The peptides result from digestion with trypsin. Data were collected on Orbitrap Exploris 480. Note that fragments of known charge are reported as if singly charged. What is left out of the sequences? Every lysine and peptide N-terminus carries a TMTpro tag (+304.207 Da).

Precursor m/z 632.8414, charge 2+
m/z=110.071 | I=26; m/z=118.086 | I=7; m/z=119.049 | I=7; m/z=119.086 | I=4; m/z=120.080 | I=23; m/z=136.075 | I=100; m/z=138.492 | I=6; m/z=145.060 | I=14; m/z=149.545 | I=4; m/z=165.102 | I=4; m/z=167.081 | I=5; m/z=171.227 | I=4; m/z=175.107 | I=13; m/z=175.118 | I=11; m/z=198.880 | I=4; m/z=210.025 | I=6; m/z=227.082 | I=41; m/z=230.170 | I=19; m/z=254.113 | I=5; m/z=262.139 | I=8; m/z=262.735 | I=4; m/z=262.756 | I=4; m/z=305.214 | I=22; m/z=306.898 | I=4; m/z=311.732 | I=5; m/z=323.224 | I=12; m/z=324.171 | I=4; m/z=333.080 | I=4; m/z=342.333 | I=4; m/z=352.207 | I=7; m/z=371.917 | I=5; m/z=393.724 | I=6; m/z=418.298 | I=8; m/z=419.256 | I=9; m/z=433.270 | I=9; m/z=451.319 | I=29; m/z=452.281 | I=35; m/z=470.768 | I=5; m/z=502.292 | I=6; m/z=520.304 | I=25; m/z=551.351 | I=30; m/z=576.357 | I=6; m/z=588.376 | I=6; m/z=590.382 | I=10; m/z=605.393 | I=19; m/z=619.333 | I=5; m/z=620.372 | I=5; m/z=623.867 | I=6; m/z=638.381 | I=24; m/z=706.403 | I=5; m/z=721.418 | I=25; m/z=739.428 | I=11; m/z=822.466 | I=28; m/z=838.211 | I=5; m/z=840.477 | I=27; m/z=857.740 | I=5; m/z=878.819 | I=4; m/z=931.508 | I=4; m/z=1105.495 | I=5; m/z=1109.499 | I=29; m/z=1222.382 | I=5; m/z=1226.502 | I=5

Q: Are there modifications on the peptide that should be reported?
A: No.

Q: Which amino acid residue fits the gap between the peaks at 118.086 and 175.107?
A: Difference 57.021, in line with glycine (G) (residue mass 57.021).

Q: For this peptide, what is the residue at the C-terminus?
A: The residue is valine (V).

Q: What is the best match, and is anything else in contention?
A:
  FVSTTYSGV, firm

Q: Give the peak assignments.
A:
y1: 118.09
imm. F: 120.08
imm. Y: 136.08
internal-SG: 145.06
y2: 175.11
y3: 262.14
tag ion: 305.21
b1: 452.28
b2: 551.35
b3-H2O: 620.37
b3: 638.38
b4-H2O: 721.42
b4: 739.43
b5-H2O: 822.47
b5: 840.48